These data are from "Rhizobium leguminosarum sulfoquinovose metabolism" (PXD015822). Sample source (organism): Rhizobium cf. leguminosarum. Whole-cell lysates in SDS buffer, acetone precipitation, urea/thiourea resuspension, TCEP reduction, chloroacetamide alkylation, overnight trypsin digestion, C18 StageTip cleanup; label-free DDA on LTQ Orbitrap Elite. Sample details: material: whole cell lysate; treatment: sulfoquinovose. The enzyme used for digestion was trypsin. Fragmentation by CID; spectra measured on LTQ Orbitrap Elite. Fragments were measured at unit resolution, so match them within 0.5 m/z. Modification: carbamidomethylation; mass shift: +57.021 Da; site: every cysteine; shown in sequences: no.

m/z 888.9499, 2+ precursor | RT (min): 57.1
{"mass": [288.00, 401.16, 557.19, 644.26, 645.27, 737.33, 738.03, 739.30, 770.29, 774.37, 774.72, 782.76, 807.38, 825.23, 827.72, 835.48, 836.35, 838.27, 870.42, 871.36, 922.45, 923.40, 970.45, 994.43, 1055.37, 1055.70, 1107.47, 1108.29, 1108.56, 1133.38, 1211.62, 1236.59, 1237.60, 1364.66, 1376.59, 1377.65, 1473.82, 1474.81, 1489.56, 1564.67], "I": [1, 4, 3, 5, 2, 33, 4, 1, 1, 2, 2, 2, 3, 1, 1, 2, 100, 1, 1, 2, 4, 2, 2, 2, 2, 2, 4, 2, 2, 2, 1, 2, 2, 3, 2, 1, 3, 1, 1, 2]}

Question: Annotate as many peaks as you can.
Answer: {"y3": 401.16, "y5": 557.19, "y6": 644.26, "y7": 807.38, "y8": 922.45, "y10": 1107.47, "y11": 1236.59, "y12": 1364.66, "y14": 1564.67, "y14^2+": 782.76, "b9": 970.45, "b10": 1133.38, "b13": 1376.59, "b8-NH3": 838.27, "y6 isotope": 645.27, "y8 isotope": 923.40, "y10 isotope": 1108.29, "b13 isotope": 1377.65}

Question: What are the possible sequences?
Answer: IVAEQENADYSGVIIR
ID confidence: 90%

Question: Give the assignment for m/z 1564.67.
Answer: The ion at m/z 1564.67 is y14, corresponding to the last 14 residues (AEQENADYSGVIIR), charge 1+.

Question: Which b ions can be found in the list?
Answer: b9, b10 and b13.

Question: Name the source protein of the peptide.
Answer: Amino acid ABC transporter substrate-binding protein (A4U53_29980, A0A179BGC2, Rhizobium leguminosarum), residues 205 to 220 (shared; other genes: 7).